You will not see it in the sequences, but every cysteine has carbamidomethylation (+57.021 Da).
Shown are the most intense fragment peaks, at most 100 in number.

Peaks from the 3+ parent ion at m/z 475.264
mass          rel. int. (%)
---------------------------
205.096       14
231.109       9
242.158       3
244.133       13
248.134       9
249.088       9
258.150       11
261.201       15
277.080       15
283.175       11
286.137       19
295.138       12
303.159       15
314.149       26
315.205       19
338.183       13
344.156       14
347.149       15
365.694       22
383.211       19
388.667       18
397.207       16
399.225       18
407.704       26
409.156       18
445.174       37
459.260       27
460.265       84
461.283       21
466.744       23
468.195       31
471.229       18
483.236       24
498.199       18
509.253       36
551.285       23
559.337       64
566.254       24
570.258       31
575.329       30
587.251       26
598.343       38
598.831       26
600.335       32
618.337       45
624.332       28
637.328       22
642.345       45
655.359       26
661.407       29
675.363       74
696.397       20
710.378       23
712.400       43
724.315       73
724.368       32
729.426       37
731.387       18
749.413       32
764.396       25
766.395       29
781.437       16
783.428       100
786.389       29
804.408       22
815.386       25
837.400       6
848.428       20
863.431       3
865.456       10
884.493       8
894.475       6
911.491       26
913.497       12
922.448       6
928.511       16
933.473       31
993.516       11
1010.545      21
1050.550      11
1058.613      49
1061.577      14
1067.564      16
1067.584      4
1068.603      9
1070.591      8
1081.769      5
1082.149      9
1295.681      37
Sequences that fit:
* KDIGVQSHVWVR - 99%
Chemical formula: C64H102N20O17
Matched intensity: 27%
Cleavages seen: 9 of 11
Neutral mass: 1422.770 Da
Marked peaks: y6 (783.428), y3 (460.265), y4 (559.337), parent 2+ (712.400), y11 (1295.681), y6-NH3 (766.395), b6-NH3 (624.332), y7 (911.491), b7-H2O (710.378), y8 (1010.545), y5 (696.397), b8-NH3 (848.428), y6-H2O 2+ (383.211), b4-NH3 (397.207), b2 (244.133), y9-NH3 (1050.550), y8-NH3 (993.516), b8 (865.456), y7-NH3 (894.475), y9 (1067.584)

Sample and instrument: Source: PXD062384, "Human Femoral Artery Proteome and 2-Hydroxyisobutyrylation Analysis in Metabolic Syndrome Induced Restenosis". The biological source of the sample is Homo sapiens. Proteins were cut into peptides with trypsin. These spectra were measured on timsTOF Pro. Multiply charged fragments may be listed at their singly charged m/z, since the data were charge-deconvoluted.